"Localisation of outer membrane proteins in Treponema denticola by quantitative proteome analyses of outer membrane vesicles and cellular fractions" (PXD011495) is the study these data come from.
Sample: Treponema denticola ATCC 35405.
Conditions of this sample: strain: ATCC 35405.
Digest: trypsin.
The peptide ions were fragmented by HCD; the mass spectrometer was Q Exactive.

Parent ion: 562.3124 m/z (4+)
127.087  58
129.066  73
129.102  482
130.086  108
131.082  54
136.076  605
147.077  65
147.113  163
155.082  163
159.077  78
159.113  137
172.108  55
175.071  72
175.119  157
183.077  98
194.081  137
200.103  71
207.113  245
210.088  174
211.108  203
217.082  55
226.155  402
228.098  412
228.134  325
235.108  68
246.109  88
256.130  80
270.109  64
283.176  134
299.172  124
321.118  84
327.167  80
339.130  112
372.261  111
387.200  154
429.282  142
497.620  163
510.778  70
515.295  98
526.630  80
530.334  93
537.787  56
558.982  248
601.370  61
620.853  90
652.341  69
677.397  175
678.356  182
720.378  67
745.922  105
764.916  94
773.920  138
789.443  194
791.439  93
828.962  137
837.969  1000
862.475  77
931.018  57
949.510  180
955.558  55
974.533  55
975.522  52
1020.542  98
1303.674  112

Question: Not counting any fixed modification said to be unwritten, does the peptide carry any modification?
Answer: No modifications to list.

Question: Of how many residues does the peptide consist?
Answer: 22 residues long.

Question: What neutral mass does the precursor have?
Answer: 2245.220 Da, the result of (m/z minus 1.00728) times 4.

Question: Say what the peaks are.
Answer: 147.11 y(1), 372.26 y(3), 429.28 y(4), 530.33 y(5), 601.37 y(6), 955.56 y(10), 620.85 y(12)++, 677.40 y(13)++, 745.92 y(14)++, 497.62 y(14)+++, 789.44 y(15)++, 526.63 y(15)+++, 837.97 y(16)++, 558.98 y(16)+++, 931.02 y(18)++, 974.53 y(19)++, 228.13 b(2), 299.17 b(3), 129.10 y(1)-H2O, 130.09 y(1)-NH3, 828.96 y(16)-H2O++, 211.11 b(2)-NH3, 228.10 int(ASS-H2O), 246.11 int(ASS), 256.13 int(PSA), 283.18 int(GPK), 327.17 int(ATGP), 720.38 int(PSHLER)

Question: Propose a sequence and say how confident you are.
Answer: VQASSVPSHLERPSAVATGPKK
Confidence: 0.99

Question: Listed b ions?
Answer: b2 and b3.

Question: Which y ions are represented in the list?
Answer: y1, y3, y4, y5, y6, y10, y12, y13, y14, y15, y16, y18 and y19.

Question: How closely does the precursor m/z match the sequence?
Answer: Theoretical m/z = 562.3117, thus error = +1.2 ppm.

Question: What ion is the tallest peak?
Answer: What appears at m/z 837.969 is y(16)++, namely the last 16 residues (PSHLERPSAVATGPKK), charge 2+.